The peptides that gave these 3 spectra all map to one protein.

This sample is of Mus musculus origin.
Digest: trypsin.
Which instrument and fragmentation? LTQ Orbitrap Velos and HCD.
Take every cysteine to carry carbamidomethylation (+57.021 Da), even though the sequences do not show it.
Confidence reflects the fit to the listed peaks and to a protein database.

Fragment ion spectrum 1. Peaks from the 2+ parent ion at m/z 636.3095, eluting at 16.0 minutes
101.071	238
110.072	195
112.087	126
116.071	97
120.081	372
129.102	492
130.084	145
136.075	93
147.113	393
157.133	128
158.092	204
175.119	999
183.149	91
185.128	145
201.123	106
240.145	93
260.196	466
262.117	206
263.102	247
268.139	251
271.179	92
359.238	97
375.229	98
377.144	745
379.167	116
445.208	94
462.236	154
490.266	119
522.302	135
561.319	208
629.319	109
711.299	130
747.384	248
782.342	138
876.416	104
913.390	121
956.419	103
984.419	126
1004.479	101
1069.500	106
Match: [Gln->pyro-Glu]-QRQEGEAMALR
Confidence in the match: 99%
Identified fragments:
- 175.119: y1
- 359.238: y3
- 561.319: y5
- 747.384: y7
- 876.416: y8
- 1004.479: y9
- 268.139: b2
- 711.299: b6
- 782.342: b7
- 913.390: b8
- 984.419: b9
- 158.092: y1-NH3
- 271.179: y2-NH3
- 379.167: b3-NH3
- 240.145: a2
- 956.419: a9
- 101.071: immonium Q
- 112.087: immonium R-NH3

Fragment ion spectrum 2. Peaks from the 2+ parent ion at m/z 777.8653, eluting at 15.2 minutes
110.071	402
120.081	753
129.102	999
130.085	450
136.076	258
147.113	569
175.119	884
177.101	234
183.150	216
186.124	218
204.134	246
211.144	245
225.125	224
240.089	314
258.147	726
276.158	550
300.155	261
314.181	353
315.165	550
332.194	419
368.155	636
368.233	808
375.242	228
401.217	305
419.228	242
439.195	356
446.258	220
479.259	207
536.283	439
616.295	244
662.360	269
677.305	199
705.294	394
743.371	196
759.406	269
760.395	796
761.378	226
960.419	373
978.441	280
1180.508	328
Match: [Gln->pyro-Glu]-QQQAEHATTMAVEK
Confidence in the match: 99%
Identified fragments:
- 147.113: y1
- 276.158: y2
- 446.258: y4
- 368.155: b3
- 439.195: b4
- 705.294: b6
- 978.441: b9
- 1180.508: b11
- 129.102: y1-H2O
- 130.085: y1-NH3
- 258.147: y2-H2O
- 761.378: y7-H2O
- 960.419: b9-H2O
- 677.305: a6
- 300.155: internal-AVE
- 110.071: immonium H

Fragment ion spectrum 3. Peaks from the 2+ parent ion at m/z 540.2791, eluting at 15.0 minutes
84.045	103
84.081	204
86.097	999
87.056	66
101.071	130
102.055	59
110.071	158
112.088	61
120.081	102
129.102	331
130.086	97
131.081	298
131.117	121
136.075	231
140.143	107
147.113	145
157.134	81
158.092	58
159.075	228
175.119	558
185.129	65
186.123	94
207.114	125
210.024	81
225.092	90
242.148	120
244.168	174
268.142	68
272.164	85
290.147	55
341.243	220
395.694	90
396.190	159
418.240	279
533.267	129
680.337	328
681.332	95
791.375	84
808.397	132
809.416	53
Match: SALQFDKDR
Confidence in the match: 99%
Identified fragments:
- 175.119: y1
- 290.147: y2
- 418.240: y3
- 533.267: y4
- 680.337: y5
- 808.397: y6
- 159.075: b2
- 272.164: b3
- 158.092: y1-NH3
- 791.375: y6-NH3
- 395.694: y6-H2O++
- 396.190: y6-NH3++
- 131.081: a2
- 244.168: a3
- 157.134: internal-AL-CO
- 185.129: internal-AL
- 242.148: internal-LQ
- 84.045: immonium Q-NH3
- 84.081: immonium K-NH3
- 86.097: immonium L/I
- 101.071: immonium Q
- 112.088: immonium R-NH3
- 120.081: immonium F

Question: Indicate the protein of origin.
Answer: Rootletin (Crocc, Q8CJ40).